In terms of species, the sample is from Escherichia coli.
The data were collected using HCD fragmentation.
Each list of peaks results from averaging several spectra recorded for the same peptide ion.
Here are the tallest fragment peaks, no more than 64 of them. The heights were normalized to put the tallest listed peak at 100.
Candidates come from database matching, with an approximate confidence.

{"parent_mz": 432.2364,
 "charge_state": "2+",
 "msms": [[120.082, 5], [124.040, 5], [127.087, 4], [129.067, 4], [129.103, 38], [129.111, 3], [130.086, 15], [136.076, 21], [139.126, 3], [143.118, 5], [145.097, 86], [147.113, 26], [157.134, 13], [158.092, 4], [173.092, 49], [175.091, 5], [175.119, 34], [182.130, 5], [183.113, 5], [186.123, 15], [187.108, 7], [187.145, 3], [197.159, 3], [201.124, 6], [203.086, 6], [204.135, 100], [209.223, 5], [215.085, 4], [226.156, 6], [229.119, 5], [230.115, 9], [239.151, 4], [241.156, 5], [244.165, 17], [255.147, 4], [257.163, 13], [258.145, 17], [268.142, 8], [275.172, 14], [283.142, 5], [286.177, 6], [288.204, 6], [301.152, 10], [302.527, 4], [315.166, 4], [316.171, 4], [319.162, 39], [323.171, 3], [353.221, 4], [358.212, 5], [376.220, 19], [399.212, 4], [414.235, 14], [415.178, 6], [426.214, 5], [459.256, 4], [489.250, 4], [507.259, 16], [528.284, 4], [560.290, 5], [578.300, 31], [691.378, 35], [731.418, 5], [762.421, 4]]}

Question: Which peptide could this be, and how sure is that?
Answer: TALAMTQK [0.99]

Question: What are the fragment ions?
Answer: [(129.103, "y1-H2O"), (130.086, "y1-NH3"), (145.097, "a2"), (147.113, "y1"), (173.092, "b2"), (175.091, "AM-CO internal"), (203.086, "AM internal"), (230.115, "TQ internal"), (257.163, "y2-H2O"), (258.145, "y2-NH3"), (275.172, "y2"), (286.177, "b3"), (316.171, "LAM internal"), (358.212, "y3-H2O"), (376.220, "y3"), (489.250, "y4-H2O"), (507.259, "y4"), (560.290, "y5-H2O"), (578.300, "y5"), (691.378, "y6"), (762.421, "y7")]